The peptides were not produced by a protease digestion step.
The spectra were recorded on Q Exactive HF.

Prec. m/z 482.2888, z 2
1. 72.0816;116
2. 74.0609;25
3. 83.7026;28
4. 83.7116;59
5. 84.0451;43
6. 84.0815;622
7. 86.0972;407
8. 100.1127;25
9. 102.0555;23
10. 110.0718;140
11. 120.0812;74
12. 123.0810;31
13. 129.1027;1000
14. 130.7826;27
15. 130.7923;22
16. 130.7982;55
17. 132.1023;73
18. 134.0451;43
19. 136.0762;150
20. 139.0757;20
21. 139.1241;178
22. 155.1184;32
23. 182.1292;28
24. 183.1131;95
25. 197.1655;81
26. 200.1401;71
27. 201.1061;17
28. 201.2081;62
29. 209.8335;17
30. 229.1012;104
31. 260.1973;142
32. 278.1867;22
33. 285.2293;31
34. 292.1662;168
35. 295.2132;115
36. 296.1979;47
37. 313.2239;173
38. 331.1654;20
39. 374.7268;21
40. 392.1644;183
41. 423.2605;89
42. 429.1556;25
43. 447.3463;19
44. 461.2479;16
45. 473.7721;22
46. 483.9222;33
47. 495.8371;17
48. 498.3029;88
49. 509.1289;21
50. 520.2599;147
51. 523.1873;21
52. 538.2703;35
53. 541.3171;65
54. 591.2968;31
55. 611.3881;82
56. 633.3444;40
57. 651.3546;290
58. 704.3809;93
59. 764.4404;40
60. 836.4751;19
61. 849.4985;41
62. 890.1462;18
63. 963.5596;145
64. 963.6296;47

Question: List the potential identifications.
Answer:
#1 KAIPMYKI (confidence 0.99)

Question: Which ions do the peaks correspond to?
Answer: 84.0815 K-NH3 immonium, 86.0972 L/I immonium, 132.1023 y1, 136.0762 Y immonium, 182.1292 b2-H2O, 183.1131 b2-NH3, 200.1401 b2, 260.1973 y2, 285.2293 a3, 295.2132 b3-H2O, 296.1979 b3-NH3, 313.2239 b3, 392.1644 PMY internal, 423.2605 y3, 473.7721 precursor-NH3++, 520.2599 PMYK internal, 541.3171 b5, 651.3546 y5, 704.3809 b6, 764.4404 y6

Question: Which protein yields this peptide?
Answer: V-type proton ATPase subunit E 1 (ATP6V1E1, P36543), residues 150 to 157.

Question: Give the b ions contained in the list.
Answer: b2, b3, b5 and b6.

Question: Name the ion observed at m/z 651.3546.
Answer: That peak, m/z 651.3546, is y5: the last 5 residues (PMYKI), charge 1+.

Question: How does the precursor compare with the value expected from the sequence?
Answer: The deviation from the calculated m/z of 482.2884 is +0.8 ppm.